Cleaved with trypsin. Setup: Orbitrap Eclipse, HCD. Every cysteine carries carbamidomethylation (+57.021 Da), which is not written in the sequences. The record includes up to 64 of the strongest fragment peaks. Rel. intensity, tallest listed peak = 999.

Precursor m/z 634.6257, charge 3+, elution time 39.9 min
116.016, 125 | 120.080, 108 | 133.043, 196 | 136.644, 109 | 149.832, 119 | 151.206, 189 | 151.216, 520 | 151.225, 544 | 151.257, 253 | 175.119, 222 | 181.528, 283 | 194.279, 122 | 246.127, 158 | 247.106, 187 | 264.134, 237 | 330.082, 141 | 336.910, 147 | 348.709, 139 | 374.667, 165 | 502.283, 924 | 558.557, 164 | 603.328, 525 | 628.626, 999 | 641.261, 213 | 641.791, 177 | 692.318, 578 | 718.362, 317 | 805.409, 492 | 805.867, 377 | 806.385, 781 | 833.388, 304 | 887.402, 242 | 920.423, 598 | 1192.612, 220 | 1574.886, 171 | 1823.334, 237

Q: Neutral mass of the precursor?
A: In daltons, 1900.855, from (m/z − 1.00728) × 3.

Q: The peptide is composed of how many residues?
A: Peptide length = 15 residues.

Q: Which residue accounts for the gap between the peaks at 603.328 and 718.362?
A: gap=115.034; residue=aspartate (D); residue mass=115.027

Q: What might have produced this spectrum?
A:
  QYFRNLCSDDTPMVR 99%

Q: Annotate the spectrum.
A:
628.63  prec-H2O^3
502.28  y4
920.42  y8
692.32  b5-NH3
603.33  y5
805.41  b6-NH3
805.87  y13^2
718.36  y6
833.39  y7
887.40  y14^2
264.13  a2
175.12  y1
641.26  b10-H2O^2
133.04  immonium C(cam)
120.08  immonium F

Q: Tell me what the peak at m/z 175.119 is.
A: The peak at m/z 175.119 is assigned to y1, which represents the last residue (R), charge 1+.

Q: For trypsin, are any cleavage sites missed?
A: Missed after R4; count 1.